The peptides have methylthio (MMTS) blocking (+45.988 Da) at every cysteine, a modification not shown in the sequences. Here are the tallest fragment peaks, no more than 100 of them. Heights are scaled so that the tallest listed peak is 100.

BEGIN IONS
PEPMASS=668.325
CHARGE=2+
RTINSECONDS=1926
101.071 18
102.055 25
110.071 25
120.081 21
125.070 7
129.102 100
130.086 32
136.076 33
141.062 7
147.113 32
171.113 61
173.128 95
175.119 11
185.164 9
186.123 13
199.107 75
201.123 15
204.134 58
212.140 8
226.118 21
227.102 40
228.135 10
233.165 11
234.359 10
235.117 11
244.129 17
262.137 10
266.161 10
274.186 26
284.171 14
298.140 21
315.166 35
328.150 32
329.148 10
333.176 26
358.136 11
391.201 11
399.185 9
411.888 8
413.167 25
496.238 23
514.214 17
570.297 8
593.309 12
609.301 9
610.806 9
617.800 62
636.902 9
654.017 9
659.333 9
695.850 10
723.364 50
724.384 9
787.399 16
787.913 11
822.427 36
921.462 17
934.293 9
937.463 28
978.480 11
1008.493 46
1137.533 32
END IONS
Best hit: TPEADVGGLYEGK
How sure: 0.99
Formula: C58H90N14O22 | Calculated monoisotopic mass: 1334.6354 Da | Share of listed intensity explained: 63% | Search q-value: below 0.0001 | Source protein: LOW QUALITY PROTEIN: twitchin-like (LOC103512392, A0A3Q0IZK0) | Measured neutral mass: 1334.635 Da | Order taken from the database: G7-L9
Assignments: 147.113 y(1), 204.134 y(2), 333.176 y(3), 496.238 y(4), 723.364 y(7), 822.427 y(8), 937.463 y(9), 1008.493 y(10), 1137.533 y(11), 617.800 y(12)(2+), 199.107 b(2), 328.150 b(3), 399.185 b(4), 514.214 b(5), 129.102 y(1)-18, 130.086 y(1)-17, 186.123 y(2)-18, 315.166 y(3)-18, 171.113 a(2), 227.102 int(PE), 228.135 int(GGL), 298.140 int(PEA), 413.167 int(PEAD), 102.055 Imm-E, 136.076 Imm-Y

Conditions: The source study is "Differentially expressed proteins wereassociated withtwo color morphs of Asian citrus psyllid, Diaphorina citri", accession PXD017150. Taxon: Diaphorina citri. The protease used was trypsin. Measured on Q Exactive.